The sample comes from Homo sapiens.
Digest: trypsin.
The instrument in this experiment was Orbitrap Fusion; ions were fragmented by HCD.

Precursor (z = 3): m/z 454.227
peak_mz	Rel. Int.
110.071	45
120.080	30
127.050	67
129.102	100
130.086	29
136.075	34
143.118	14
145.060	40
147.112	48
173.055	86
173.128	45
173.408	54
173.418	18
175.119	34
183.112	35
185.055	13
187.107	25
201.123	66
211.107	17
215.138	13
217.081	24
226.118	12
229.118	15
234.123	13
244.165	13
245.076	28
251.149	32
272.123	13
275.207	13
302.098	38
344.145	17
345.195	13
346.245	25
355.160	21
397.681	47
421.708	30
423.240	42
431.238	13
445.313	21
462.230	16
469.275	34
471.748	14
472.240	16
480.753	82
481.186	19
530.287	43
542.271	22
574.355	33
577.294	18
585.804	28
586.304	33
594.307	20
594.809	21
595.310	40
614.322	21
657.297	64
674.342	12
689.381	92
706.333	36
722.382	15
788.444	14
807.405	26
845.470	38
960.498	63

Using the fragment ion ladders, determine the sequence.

The 3+ precursor at m/z 454.227 corresponds to a neutral mass of 1359.659 Da.

The y series goes from the C-terminus, and its starting value is water plus a proton (19.018):
y1 147.112: +128.094 = K
y2 275.207: +128.095 = K
y3 346.245: +71.038 = A
y4 445.313: +99.068 = V
y5 574.355: +129.042 = E
y6 689.381: +115.026 = D
y7 788.444: +99.063 = V
y8 845.470: +57.026 = G
y9 960.498: +115.028 = D
From the last y ion up to MH+: 400.17 = a gap of unknown composition

Reading the b ions from the N-terminus, with a proton (1.007) as the start:
b2 173.055: +172.048 = a gap consistent with D + G
b3 302.098: +129.043 = E

The complement of y 960.498 lies 99.08 from b 302.098: V

That gives <172.048>EVDGVDEVAKK; these steps do not settle the rest.

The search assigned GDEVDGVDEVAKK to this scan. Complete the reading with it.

- GD: calculated 172.048, observed 172.048
The whole peptide comes to 1359.652 Da, against 1359.659 measured.

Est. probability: 0.99
Peak assignments: [(129.102, "y1-H2O"), (130.086, "y1-NH3"), (145.060, "a2"), (147.112, "y1"), (173.055, "b2"), (201.123, "int EV-CO"), (211.107, "int EV-H2O"), (217.081, "int DE-CO"), (229.118, "int EV"), (245.076, "int DE"), (272.123, "int VDG"), (275.207, "y2"), (302.098, "b3"), (344.145, "int DEV"), (345.195, "y6²⁺"), (346.245, "y3"), (423.240, "y8²⁺"), (445.313, "y4"), (471.748, "y9-H2O²⁺"), (472.240, "y9-NH3²⁺"), (480.753, "y9²⁺"), (530.287, "y10²⁺"), (574.355, "y5"), (585.804, "y11-H2O²⁺"), (586.304, "y11-H2O²⁺ 13C"), (594.809, "y11²⁺"), (689.381, "y6"), (788.444, "y7"), (845.470, "y8"), (960.498, "y9")]